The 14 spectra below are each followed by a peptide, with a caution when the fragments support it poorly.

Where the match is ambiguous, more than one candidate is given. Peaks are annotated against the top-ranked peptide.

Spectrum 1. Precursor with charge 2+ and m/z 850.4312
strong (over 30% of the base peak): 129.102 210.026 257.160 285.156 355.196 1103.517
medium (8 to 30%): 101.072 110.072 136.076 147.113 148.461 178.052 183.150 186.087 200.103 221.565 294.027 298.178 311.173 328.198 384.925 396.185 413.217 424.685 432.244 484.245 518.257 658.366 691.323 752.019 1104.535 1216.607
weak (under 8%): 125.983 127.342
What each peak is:
147.113	y1
432.244	y4
691.323	y7
1103.517	y11
1216.607	y12
186.087	b3
285.156	b4
484.245	b6
129.102	y1-18
101.072	a2
257.160	a4
Likeliest peptide: AGGVAQIANNLGSDGDIK 0.90
PTMs: none
Theoretical neutral mass: 1698.8537 Da
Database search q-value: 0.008
Observed mass: 1698.848 Da

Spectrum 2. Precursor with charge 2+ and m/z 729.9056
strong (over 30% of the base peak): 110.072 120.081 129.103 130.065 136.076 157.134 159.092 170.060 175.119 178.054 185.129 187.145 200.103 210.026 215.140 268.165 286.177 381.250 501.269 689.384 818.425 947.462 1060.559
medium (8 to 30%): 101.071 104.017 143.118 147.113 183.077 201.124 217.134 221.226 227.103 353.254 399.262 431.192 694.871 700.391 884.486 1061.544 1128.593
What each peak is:
147.113	y1
689.384	y7
818.425	y8
947.462	y9
1060.559	y10
185.129	b2
286.177	b3
399.262	b4
129.103	y1-18
268.165	b3-18
381.250	b4-18
157.134	a2
Likeliest peptide: ALTLIEEPTSGSLK 0.99
PTMs: none
Theoretical neutral mass: 1457.7977 Da
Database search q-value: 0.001
Observed mass: 1457.797 Da

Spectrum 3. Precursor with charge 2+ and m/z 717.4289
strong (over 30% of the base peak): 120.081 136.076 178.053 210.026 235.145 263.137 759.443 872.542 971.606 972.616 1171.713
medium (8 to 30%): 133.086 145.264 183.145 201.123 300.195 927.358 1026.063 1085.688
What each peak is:
759.443	y6
872.542	y7
971.606	y8
1171.713	y10
263.137	b2
235.145	a2
201.123	int(SL)
120.081	imm. F
136.076	imm. Y
972.616	y8 13C
Likeliest peptide: YVSLVLPNFLLR 0.90
PTMs: none
Theoretical neutral mass: 1432.8442 Da
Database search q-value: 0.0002
Observed mass: 1432.843 Da

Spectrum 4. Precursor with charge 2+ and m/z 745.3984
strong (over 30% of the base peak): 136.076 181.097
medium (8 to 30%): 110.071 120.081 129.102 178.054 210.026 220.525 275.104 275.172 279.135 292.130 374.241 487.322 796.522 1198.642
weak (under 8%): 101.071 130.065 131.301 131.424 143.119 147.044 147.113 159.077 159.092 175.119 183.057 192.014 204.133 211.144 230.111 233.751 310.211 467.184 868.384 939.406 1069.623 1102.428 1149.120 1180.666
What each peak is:
147.113	y1
204.133	y2
275.172	y3
374.241	y4
487.322	y5
796.522	y8
1069.623	y11
292.130	b2
129.102	y1-18
1180.666	y12-18
275.104	b2-17
159.077	int(GT)
211.144	int(PL)
310.211	int(PLV)
101.071	imm. Q
136.076	imm. Y
Likeliest peptide: YQEDGTPLVIVAGK 0.99
PTMs: none
Theoretical neutral mass: 1488.7824 Da
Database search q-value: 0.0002
Observed mass: 1488.782 Da

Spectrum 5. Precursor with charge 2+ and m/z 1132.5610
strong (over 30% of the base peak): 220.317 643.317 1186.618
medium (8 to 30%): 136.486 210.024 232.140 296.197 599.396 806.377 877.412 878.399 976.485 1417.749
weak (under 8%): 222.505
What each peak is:
232.140	y2
643.317	y6
806.377	y7
877.412	y8
976.485	y9
1186.618	y11
296.197	b3-18
Likeliest peptide: LSIESDGFTQPIVAYPQADGR 0.90
PTMs: none
Theoretical neutral mass: 2263.1121 Da
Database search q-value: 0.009
Observed mass: 2263.107 Da

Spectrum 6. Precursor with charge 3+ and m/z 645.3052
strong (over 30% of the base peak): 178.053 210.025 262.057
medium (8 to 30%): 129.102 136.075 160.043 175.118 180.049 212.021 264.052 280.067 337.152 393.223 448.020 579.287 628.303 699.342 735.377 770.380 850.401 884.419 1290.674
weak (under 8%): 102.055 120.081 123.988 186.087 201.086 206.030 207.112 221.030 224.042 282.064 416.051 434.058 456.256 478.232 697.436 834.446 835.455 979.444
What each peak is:
175.118	y1
393.223	y3
579.287	y5
735.377	y7
850.401	y8
979.444	y9
628.303	b6
699.342	b7
770.380	b8
884.419	b9
478.232	b10^2
120.081	b2-17^2
102.055	imm. E
Likeliest peptide: VRGEADAANAEDGVADFAR 0.99
PTMs: none
Theoretical neutral mass: 1932.8926 Da
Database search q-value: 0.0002
Observed mass: 1932.894 Da

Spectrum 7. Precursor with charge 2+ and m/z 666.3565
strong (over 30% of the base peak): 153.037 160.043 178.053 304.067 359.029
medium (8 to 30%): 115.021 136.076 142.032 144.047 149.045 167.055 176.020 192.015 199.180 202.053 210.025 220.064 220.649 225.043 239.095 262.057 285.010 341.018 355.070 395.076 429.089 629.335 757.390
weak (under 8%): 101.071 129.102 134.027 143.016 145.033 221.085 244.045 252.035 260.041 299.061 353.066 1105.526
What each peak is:
629.335	y7
757.390	y8
1105.526	y11
199.180	a2
101.071	imm. Q
136.076	imm. Y
Likeliest peptide: LLGYQQPVSGGGR 0.90
PTMs: none
Theoretical neutral mass: 1330.6993 Da
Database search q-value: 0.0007
Observed mass: 1330.698 Da

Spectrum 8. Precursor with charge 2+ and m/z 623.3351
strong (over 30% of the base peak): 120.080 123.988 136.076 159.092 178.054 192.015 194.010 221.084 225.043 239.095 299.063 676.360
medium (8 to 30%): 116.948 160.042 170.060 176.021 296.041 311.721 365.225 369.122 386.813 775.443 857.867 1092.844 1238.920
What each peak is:
365.225	y3
676.360	y6
775.443	y7
120.080	imm. F
159.092	imm. W
Likeliest peptide: LNGWVPDVFAK 0.90
PTMs: none
Theoretical neutral mass: 1244.6554 Da
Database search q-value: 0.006
Observed mass: 1244.656 Da

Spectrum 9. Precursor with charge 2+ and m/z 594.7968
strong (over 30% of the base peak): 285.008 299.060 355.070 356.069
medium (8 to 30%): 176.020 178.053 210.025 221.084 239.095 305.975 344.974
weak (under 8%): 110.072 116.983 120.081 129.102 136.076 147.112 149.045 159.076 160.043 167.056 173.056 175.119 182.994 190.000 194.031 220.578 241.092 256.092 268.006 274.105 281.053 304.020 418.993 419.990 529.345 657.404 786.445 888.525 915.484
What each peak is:
175.119	y1
529.345	y5
657.404	y6
786.445	y7
915.484	y8
173.056	b2
274.105	b3
256.092	b3-18
Likeliest peptide: DGTEEQAALVR 0.90
PTMs: none
Theoretical neutral mass: 1187.5782 Da
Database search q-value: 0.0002
Observed mass: 1187.579 Da

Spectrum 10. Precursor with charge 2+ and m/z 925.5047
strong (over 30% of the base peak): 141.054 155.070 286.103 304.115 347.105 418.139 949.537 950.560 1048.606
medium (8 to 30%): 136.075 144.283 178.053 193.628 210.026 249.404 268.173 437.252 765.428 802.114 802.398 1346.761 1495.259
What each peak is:
437.252	y3
765.428	y6
304.115	b3
802.398	b8
286.103	b3-18
136.075	imm. Y
Likeliest peptide: SSELSANLVALNTIVYR 0.90
PTMs: none
Theoretical neutral mass: 1848.9945 Da
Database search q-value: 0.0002
Observed mass: 1848.995 Da

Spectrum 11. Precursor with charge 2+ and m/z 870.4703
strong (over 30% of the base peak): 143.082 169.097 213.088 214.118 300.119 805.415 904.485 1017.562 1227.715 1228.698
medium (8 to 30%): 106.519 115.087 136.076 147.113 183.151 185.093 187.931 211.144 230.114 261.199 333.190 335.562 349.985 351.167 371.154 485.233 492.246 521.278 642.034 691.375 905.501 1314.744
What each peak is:
147.113	y1
333.190	y2
521.278	y4
691.375	y6
805.415	y7
904.485	y8
1017.562	y9
1227.715	y11
1314.744	y12
143.082	b2
214.118	b3
115.087	a2
169.097	int(AP)
183.151	int(PL-28)
185.093	int(SP)
211.144	int(PL)
213.088	int(PD)
300.119	int(PDS)
371.154	int(APDS)
Likeliest peptide: AAAPDSPLIVNGLSTWK 0.99
PTMs: none
Theoretical neutral mass: 1738.9254 Da
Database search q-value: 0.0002
Observed mass: 1738.926 Da

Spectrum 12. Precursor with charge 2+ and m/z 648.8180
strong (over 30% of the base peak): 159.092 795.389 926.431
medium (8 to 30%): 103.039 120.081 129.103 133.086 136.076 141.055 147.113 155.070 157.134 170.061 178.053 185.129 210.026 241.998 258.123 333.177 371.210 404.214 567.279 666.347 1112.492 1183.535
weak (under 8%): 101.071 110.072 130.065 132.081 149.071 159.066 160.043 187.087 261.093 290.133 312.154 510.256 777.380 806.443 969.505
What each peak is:
147.113	y1
333.177	y3
404.214	y4
567.279	y5
666.347	y6
795.389	y7
926.431	y8
185.129	b2
371.210	b3
129.103	y1-18
777.380	y7-18
157.134	a2
258.123	int(AW)
261.093	int(ME)
136.076	imm. Y
159.092	imm. W
Likeliest peptide: IAWMEVYAGEK 0.99
PTMs: none
Theoretical neutral mass: 1295.6220 Da
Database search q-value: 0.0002
Observed mass: 1295.621 Da

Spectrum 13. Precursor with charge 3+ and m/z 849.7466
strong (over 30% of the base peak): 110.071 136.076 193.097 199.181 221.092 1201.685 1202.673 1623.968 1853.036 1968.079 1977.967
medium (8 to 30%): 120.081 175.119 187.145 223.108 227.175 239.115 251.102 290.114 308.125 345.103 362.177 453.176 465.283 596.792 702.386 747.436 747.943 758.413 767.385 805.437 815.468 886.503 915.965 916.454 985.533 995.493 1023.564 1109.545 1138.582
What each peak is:
175.119	y1
702.386	y7
815.468	y8
886.503	y9
1023.564	y10
1138.582	y11
915.965	y18^2
1977.967	y19
221.092	b2
308.125	b3
290.114	b3-18
453.176	b4-18
193.097	a2
223.108	int(YS-28)
251.102	int(YS)
110.071	imm. H
120.081	imm. F
136.076	imm. Y
Likeliest peptide: GYSYVFSGQSGYLDHALANASLAR 0.90
PTMs: none
Theoretical neutral mass: 2546.2190 Da
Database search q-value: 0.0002
Observed mass: 2546.218 Da

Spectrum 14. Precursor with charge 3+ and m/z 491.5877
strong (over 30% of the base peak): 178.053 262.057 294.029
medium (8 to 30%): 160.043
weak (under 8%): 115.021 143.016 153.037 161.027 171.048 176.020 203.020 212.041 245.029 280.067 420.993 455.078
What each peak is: -
Likeliest peptide: NYSHVLAPATTNGK 0.60
Observed mass: 1471.741 Da

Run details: enzyme=trypsin. The experiment used Orbitrap Fusion as its mass spectrometer. Fragment peaks have been charge-reduced to 1+ wherever their charge could be determined.